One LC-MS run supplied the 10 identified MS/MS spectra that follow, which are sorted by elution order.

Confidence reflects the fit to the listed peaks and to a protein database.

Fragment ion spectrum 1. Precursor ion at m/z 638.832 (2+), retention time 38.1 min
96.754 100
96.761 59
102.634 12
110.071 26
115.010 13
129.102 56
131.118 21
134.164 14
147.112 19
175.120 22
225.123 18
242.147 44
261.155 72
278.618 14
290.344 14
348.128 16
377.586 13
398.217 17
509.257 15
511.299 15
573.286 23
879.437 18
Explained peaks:
| m/z | ion |
|---|---|
| 110.071 | H immonium |
| 129.102 | y1-H2O |
| 147.112 | y1 |
| 225.123 | b2-NH3 |
| 242.147 | b2 |
| 261.155 | y2 |
| 398.217 | y3 |
| 511.299 | y4 |
| 879.437 | b7 |
Best match: IQQC(+57.02)HVLHNK [99%]
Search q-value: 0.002 | Neutral mass: 1275.649 Da

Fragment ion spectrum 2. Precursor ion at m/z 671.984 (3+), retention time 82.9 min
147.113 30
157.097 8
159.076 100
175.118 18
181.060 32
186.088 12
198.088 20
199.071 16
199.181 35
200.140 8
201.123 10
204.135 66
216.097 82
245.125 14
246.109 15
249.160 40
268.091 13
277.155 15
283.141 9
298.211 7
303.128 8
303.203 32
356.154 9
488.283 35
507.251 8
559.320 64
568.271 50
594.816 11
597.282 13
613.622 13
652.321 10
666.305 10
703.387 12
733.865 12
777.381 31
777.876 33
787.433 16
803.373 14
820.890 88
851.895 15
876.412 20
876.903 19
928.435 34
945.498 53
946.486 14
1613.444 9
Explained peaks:
| m/z | ion |
|---|---|
| 147.113 | y1 |
| 157.097 | internal VG |
| 159.076 | b2 |
| 186.088 | internal GQ |
| 198.088 | internal SQ-H2O |
| 204.135 | y2 |
| 216.097 | internal SQ |
| 246.109 | b3 |
| 303.128 | internal SQS |
| 303.203 | y3 |
| 356.154 | b4-H2O |
| 488.283 | y5 |
| 559.320 | y6 |
| 594.816 | y12 2+ |
| 652.321 | y13 2+ |
| 666.305 | p-NH3 3+ |
| 733.865 | y14 2+ |
| 777.381 | y15 2+ |
| 777.876 | y15 2+ isotope |
| 787.433 | y8 |
| 820.890 | y16 2+ |
| 876.412 | y17-NH3 2+ |
| 928.435 | y18 2+ |
| 945.498 | y10 |
Best match: SASQSSYDDKGTDIAGQVGK [99%]
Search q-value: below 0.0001 | Neutral mass: 2012.930 Da

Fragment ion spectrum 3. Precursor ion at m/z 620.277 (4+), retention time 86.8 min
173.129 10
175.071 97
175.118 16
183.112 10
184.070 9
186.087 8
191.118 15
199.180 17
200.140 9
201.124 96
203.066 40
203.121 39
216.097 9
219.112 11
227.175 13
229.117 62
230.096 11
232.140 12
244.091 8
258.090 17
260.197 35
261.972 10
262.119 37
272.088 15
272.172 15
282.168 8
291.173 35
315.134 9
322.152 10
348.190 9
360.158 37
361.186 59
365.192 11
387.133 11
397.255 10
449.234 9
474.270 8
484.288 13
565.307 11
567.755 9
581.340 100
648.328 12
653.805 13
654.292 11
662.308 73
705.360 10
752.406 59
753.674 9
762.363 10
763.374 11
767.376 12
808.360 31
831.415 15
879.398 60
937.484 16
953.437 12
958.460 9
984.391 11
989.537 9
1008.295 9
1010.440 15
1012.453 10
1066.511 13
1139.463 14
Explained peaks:
| m/z | ion |
|---|---|
| 175.071 | a2 |
| 203.066 | b2 |
| 260.197 | y2 |
| 272.088 | b3-H2O |
| 282.168 | y5-H2O 2+ |
| 291.173 | y5 2+ |
| 322.152 | internal PSH |
| 365.192 | internal LNH |
| 387.133 | internal PC(+57.02)E |
| 397.255 | y3 |
| 484.288 | y4 |
| 581.340 | y5 |
| 662.308 | y12 2+ |
| 752.406 | y7 |
| 937.484 | y9 |
Best match: DSSLNHIC(+57.02)NNPC(+57.02)EGQGNPSHLK [99%]
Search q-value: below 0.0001 | Neutral mass: 2477.079 Da

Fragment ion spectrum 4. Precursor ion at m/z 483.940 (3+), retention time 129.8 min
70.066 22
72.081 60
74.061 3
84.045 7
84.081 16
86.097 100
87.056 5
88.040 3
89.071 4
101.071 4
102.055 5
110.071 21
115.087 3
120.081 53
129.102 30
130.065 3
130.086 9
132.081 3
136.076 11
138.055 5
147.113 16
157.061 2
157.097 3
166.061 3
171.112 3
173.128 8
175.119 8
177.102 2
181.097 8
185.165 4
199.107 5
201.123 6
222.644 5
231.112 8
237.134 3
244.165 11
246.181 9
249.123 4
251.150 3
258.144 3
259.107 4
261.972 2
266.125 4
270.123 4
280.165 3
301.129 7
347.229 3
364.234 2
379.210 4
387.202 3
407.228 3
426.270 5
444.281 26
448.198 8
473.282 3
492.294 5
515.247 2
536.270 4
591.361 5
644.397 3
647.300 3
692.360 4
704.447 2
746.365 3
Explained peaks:
| m/z | ion |
|---|---|
| 72.081 | V immonium |
| 74.061 | y1 2+ |
| 84.045 | E-H2O immonium |
| 84.081 | K-NH3 immonium |
| 86.097 | L/I immonium |
| 88.040 | D immonium |
| 101.071 | Q immonium |
| 102.055 | E immonium |
| 110.071 | H immonium |
| 129.102 | y1-H2O |
| 130.086 | y1-NH3 |
| 147.113 | y1 |
| 258.144 | y2-H2O |
| 266.125 | b2 |
| 379.210 | b3 |
| 492.294 | b4 |
| 515.247 | y4-NH3 |
| 591.361 | b5 |
| 647.300 | y5 |
| 704.447 | b6 |
| 746.365 | y6 |
Best match: HQILVLVDQQEK [99%]
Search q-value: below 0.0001 | Neutral mass: 1448.798 Da
Likely also present: FYHVNSGSLPTVK/3 at m/z 483.59, with y2 246.181, y3 347.229, y4 444.281, b3 448.198, y6 644.397

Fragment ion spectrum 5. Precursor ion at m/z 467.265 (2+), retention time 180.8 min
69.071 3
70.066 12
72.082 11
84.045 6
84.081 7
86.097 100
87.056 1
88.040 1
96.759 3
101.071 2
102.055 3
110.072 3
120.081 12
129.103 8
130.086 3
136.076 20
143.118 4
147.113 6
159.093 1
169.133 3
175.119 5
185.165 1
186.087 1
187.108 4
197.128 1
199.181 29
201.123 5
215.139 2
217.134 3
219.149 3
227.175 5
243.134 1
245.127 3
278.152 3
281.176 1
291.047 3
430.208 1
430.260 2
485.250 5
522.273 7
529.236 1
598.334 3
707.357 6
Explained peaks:
| m/z | ion |
|---|---|
| 70.066 | P immonium |
| 84.081 | K-NH3 immonium |
| 86.097 | L/I immonium |
| 87.056 | N immonium |
| 120.081 | F immonium |
| 129.103 | y1-H2O |
| 130.086 | y1-NH3 |
| 147.113 | y1 |
| 186.087 | internal AN |
| 199.181 | a2 |
| 217.134 | internal PF-CO |
| 227.175 | b2 |
| 245.127 | internal PF |
| 278.152 | y2 |
| 430.208 | internal ANPF |
| 522.273 | y4 |
| 707.357 | y6 |
Best match: LIANPFMK [90%]
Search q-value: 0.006 | Neutral mass: 932.515 Da

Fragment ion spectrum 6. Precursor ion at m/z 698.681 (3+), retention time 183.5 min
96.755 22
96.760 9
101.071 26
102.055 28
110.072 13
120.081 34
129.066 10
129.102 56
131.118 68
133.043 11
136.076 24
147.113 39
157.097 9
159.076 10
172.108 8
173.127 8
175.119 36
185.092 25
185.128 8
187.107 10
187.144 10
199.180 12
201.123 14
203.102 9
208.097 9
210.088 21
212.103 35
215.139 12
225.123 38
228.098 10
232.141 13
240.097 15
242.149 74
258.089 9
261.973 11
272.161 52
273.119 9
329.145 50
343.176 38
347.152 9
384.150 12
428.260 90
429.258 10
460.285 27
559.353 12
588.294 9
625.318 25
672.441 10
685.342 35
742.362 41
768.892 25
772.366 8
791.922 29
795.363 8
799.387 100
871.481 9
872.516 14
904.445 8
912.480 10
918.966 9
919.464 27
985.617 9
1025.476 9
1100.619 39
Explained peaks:
| m/z | ion |
|---|---|
| 102.055 | E immonium |
| 133.043 | C(cam) immonium |
| 175.119 | y1 |
| 212.103 | internal GGP |
| 228.098 | b3-H2O |
| 232.141 | y2 |
| 329.145 | b4-H2O |
| 343.176 | y6 2+ |
| 347.152 | b4 |
| 428.260 | y4 |
| 588.294 | y5 |
| 625.318 | internal PPTVTE |
| 685.342 | y6 |
| 742.362 | y7 |
| 768.892 | y15 2+ |
| 799.387 | y8 |
| 912.480 | y9 |
Best match: GSTTPNPPTVTEIGGPC(+57.02)PVGR [99%]
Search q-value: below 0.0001 | Neutral mass: 2093.021 Da

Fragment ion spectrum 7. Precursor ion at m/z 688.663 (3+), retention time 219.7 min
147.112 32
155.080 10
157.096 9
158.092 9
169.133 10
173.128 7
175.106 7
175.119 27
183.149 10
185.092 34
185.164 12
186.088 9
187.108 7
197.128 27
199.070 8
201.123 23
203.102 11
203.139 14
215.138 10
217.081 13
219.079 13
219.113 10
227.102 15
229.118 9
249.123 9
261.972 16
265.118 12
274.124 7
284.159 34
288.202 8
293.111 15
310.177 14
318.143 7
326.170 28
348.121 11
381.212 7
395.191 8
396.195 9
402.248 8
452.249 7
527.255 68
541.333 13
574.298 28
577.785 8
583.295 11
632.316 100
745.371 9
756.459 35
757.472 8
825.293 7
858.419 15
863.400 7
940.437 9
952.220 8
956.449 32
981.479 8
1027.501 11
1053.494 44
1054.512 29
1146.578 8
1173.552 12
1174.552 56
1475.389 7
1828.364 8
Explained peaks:
| m/z | ion |
|---|---|
| 147.112 | y1 |
| 175.106 | a2 |
| 185.092 | b2-H2O |
| 203.102 | b2 |
| 284.159 | b3-H2O |
| 310.177 | y2 |
| 381.212 | y3 |
| 452.249 | y4 |
| 527.255 | y10 2+ |
| 956.449 | y9 |
| 1053.494 | y10 |
Best match: TTVITC(+57.02)SFTPGSC(+57.02)SLAAYK [90%]
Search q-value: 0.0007 | Neutral mass: 2062.967 Da

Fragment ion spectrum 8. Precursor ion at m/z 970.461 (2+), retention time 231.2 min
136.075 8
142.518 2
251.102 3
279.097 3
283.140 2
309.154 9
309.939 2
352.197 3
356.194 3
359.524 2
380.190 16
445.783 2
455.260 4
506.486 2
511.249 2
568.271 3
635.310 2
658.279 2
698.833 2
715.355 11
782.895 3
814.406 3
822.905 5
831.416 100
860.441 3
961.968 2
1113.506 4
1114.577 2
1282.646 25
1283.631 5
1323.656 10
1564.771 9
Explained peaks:
| m/z | ion |
|---|---|
| 136.075 | Y immonium |
| 251.102 | a2 |
| 279.097 | b2 |
| 283.140 | internal PNA |
| 309.154 | internal PPN |
| 380.190 | internal PPNA |
| 511.249 | y4 |
| 568.271 | y5 |
| 658.279 | b6 |
| 782.895 | y15 2+ |
| 814.406 | y7 |
| 822.905 | y16-NH3 2+ |
| 831.416 | y16 2+ |
| 1282.646 | y12 |
| 1564.771 | y15 |
Best match: DYPPNAPASVNVFGSYNK [90%]
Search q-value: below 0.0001 | Neutral mass: 1938.907 Da

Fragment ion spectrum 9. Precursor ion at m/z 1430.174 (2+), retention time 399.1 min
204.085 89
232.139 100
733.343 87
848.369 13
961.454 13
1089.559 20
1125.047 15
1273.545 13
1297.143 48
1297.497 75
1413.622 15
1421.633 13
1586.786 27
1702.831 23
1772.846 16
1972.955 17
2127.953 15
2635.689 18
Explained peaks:
| m/z | ion |
|---|---|
| 232.139 | y2 |
| 733.343 | y7 |
| 848.369 | y8 |
| 961.454 | y9 |
| 1089.559 | y10 |
| 1125.047 | y21 2+ |
| 1273.545 | b12 |
| 1421.633 | p-NH3 2+ |
| 1586.786 | y15 |
| 1772.846 | y17 |
| 1972.955 | y19 |
Best match: GFGYADFETVADAQNAIKLDGSELDGR [90%]
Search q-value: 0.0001 | Neutral mass: 2858.333 Da

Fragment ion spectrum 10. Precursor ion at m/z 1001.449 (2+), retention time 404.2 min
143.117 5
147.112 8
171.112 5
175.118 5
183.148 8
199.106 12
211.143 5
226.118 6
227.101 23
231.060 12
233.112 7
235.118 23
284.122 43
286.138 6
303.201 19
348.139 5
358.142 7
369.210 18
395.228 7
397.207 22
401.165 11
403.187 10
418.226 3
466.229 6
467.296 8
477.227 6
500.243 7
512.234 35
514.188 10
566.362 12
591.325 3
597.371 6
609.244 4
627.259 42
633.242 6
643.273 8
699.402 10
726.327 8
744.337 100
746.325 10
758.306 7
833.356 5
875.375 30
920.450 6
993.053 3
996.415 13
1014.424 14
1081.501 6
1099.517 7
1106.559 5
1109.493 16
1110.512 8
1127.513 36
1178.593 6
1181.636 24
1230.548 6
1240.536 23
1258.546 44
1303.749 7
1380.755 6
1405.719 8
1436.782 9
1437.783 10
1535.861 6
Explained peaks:
| m/z | ion |
|---|---|
| 143.117 | internal GL-CO |
| 171.112 | internal GL |
| 199.106 | internal PE-CO |
| 227.101 | internal PE |
| 231.060 | internal DD |
| 233.112 | y2 |
| 235.118 | b2 |
| 284.122 | internal PEG |
| 286.138 | internal GLD |
| 348.139 | y3 |
| 358.142 | internal MPE |
| 397.207 | internal PEGL |
| 401.165 | internal GLDD |
| 403.187 | b3-H2O |
| 512.234 | internal PEGLD |
| 514.188 | internal PWDD |
| 627.259 | internal PEGLDD |
| 633.242 | b5-H2O |
| 726.327 | y7-H2O |
| 744.337 | y7 |
| 746.325 | b6-H2O |
| 833.356 | b7-H2O |
| 875.375 | y8 |
| 996.415 | b8-H2O |
| 1014.424 | b8 |
| 1099.517 | a9 |
| 1109.493 | b9-H2O |
| 1127.513 | b9 |
| 1230.548 | a10 |
| 1240.536 | b10-H2O |
| 1258.546 | b10 |
Best match: HPWDDISYIMPEGLDDV [90%]
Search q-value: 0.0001 | Neutral mass: 2000.883 Da

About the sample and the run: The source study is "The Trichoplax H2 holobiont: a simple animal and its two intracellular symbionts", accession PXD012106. The sample was obtained from Trichoplax sp. H2. Sample details: material: whole animals. The digesting enzyme was trypsin. Instrument used: Q Exactive. Fragmentation used: HCD.